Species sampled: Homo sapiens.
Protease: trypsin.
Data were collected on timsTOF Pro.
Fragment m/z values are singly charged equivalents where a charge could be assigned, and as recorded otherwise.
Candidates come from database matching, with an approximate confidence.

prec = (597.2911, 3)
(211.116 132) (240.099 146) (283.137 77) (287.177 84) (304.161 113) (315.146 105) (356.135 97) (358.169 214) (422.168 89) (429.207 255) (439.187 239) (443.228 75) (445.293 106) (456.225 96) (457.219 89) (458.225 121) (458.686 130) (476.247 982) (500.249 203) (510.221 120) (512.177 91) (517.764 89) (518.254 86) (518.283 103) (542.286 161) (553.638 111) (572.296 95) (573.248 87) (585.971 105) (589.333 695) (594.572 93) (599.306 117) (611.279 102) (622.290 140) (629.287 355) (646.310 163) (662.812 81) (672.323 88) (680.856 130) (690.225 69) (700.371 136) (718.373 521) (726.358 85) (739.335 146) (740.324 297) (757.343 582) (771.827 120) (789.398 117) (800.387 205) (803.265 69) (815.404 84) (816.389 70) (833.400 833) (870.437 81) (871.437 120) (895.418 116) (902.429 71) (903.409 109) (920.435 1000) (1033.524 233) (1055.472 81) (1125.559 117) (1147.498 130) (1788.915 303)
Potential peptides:
1. ATQQAEQLSN(deam)ELATER: 0.99
Cleavages seen: 10 of 15
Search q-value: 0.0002
Observed mass: 1788.851 Da
Order not fixed by the main ion series: A1-Q4, A13-T14, E15-R16
Ion assignments: [(920.435, "y8"), (476.247, "y4"), (833.400, "y7"), (589.333, "y5"), (757.343, "b7"), (718.373, "y6"), (629.287, "b6"), (740.324, "b7-NH3"), (429.207, "b4"), (1033.524, "y9"), (800.387, "y14-H2O^2"), (500.249, "b5"), (739.335, "b7-H2O"), (700.371, "y6-H2O"), (458.225, "internal EQLS"), (304.161, "y2"), (903.409, "y8-NH3"), (611.279, "b6-H2O"), (572.296, "y5-NH3"), (672.323, "y12-H2O^2"), (815.404, "y7-H2O"), (870.437, "b8"), (1055.472, "b10-NH3"), (283.137, "b3-H2O"), (902.429, "y8-H2O"), (816.389, "y7-NH3")]